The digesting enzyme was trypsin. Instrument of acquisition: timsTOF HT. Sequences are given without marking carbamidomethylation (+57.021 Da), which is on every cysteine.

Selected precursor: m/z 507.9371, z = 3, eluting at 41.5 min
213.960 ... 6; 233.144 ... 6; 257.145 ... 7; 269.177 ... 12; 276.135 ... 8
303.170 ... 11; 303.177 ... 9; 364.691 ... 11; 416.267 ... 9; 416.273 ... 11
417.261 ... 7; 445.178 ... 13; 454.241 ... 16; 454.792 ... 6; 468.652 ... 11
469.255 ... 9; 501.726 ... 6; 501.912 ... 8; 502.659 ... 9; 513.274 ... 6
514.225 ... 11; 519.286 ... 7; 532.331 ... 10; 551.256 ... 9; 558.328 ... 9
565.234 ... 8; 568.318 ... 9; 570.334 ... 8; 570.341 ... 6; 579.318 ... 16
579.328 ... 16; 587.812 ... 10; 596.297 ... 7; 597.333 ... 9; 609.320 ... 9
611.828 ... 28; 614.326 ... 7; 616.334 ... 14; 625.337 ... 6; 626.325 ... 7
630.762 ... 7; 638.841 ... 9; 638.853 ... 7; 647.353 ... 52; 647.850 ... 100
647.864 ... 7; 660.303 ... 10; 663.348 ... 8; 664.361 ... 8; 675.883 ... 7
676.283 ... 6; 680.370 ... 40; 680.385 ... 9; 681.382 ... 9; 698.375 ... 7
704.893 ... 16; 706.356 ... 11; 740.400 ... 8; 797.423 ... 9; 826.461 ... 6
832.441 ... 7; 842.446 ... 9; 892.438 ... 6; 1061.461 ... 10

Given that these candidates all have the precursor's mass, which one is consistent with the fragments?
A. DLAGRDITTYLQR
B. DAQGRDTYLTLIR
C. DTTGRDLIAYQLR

Answer: A, DLAGRDITTYLQR. Matching b and y ions: 9 for A, 0 for B and 2 for C.

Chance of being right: 0.99
Ions assigned: 257.145 -> b5++; 303.177 -> y2; 416.267 -> y3; 513.274 -> b5; 579.328 -> y4; 611.828 -> y10++; 638.841 -> y11-NH3++; 647.353 -> y11++; 663.348 -> y5-NH3; 680.370 -> y5; 842.446 -> b8